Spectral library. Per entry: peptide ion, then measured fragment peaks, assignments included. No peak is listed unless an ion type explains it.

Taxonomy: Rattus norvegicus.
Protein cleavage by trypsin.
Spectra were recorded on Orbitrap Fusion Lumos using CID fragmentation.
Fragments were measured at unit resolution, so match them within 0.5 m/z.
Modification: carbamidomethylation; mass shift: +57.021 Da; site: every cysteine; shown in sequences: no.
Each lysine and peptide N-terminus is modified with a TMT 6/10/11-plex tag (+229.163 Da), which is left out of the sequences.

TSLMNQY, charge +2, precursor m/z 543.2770
> 182.10 6 "y1"
> 292.13 5 "y2-H2O"
> 310.10 6 "y2"
> 407.14 7 "y3-NH3"
> 424.19 13 "y3"
> 531.33 21 "b3"
> 534.62 100 "prec-H2O^2"
> 555.16 3 "y4"
> 662.40 41 "b4"
> 663.39 2 "b4 M+1"
> 776.39 18 "b5"
> 904.47 27 "b6"
> 905.45 2 "b6 M+1"
Reliability: near certain